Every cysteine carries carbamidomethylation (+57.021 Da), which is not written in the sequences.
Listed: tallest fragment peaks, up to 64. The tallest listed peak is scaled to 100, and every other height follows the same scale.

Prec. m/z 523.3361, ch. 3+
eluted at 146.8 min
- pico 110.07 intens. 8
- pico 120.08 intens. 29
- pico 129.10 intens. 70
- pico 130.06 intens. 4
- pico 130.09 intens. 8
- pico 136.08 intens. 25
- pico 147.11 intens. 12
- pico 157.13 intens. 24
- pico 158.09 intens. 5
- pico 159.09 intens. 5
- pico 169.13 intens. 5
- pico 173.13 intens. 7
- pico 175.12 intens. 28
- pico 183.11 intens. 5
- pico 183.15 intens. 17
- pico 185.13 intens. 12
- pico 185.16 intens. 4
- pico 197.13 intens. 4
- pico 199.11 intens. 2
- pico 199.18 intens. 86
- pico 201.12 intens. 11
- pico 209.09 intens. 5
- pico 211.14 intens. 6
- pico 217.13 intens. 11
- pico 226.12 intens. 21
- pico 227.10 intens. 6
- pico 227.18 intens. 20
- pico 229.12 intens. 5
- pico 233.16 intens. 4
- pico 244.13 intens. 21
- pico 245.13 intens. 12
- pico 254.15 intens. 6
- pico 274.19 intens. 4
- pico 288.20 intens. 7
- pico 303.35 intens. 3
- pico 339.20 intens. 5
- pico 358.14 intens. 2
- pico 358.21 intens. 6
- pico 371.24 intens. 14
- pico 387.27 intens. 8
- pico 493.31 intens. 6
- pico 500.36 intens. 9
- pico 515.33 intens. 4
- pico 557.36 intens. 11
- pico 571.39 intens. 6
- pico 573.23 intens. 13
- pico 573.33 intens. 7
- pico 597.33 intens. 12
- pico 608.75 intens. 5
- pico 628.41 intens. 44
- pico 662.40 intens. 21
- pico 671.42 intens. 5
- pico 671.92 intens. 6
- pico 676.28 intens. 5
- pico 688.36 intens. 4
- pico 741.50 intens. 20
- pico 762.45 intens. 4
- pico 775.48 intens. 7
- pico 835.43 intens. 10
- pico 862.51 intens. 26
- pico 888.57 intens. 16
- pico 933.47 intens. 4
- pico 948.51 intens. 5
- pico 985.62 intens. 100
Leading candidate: LILDKPFLGALVLR (99%)
Formula: C76H130N18O17
Calculated mass: 1566.9861 Da
Share of listed intensity explained: 57%
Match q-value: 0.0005
Residues whose order the peaks leave open: L3-D4
Identified fragments:
- pico 110.07 intens. 8 none
- pico 120.08 intens. 29 imm(F)
- pico 129.10 intens. 70 none
- pico 130.06 intens. 4 none
- pico 130.09 intens. 8 none
- pico 136.08 intens. 25 none
- pico 147.11 intens. 12 none
- pico 157.13 intens. 24 int. AL-CO
- pico 158.09 intens. 5 y1-NH3
- pico 159.09 intens. 5 none
- pico 169.13 intens. 5 none
- pico 173.13 intens. 7 none
- pico 175.12 intens. 28 y1
- pico 183.11 intens. 5 none
- pico 183.15 intens. 17 none
- pico 185.13 intens. 12 int. AL
- pico 185.16 intens. 4 none
- pico 197.13 intens. 4 none
- pico 199.11 intens. 2 none
- pico 199.18 intens. 86 a2
- pico 201.12 intens. 11 int. LD-CO
- pico 209.09 intens. 5 none
- pico 211.14 intens. 6 none
- pico 217.13 intens. 11 int. PF-CO
- pico 226.12 intens. 21 none
- pico 227.10 intens. 6 none
- pico 227.18 intens. 20 b2
- pico 229.12 intens. 5 int. LD
- pico 233.16 intens. 4 none
- pico 244.13 intens. 21 int. DK
- pico 245.13 intens. 12 int. PF
- pico 254.15 intens. 6 none
- pico 274.19 intens. 4 none
- pico 288.20 intens. 7 y2
- pico 303.35 intens. 3 none
- pico 339.20 intens. 5 none
- pico 358.14 intens. 2 none
- pico 358.21 intens. 6 int. PFL
- pico 371.24 intens. 14 none
- pico 387.27 intens. 8 y3
- pico 493.31 intens. 6 y9++
- pico 500.36 intens. 9 y4
- pico 515.33 intens. 4 none
- pico 557.36 intens. 11 y10++
- pico 571.39 intens. 6 y5
- pico 573.23 intens. 13 none
- pico 573.33 intens. 7 none
- pico 597.33 intens. 12 none
- pico 608.75 intens. 5 none
- pico 628.41 intens. 44 y6
- pico 662.40 intens. 21 none
- pico 671.42 intens. 5 y12++
- pico 671.92 intens. 6 y12++ M+1
- pico 676.28 intens. 5 none
- pico 688.36 intens. 4 none
- pico 741.50 intens. 20 y7
- pico 762.45 intens. 4 none
- pico 775.48 intens. 7 none
- pico 835.43 intens. 10 none
- pico 862.51 intens. 26 none
- pico 888.57 intens. 16 y8
- pico 933.47 intens. 4 none
- pico 948.51 intens. 5 none
- pico 985.62 intens. 100 y9

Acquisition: Sample details: organism: microbial mat metagenome (Epsilon- and Gammaproteobacteria); material: filamentous microbial biofilm; setting: shallow-water marine gas vent, about 3 m depth; extract: total protein, Laemmli buffer and urea, in-gel trypsin digest; method: label-free nanoLC-MS/MS, C18, Q Exactive HF, data-dependent acquisition. The protein sample was treated with trypsin for digestion.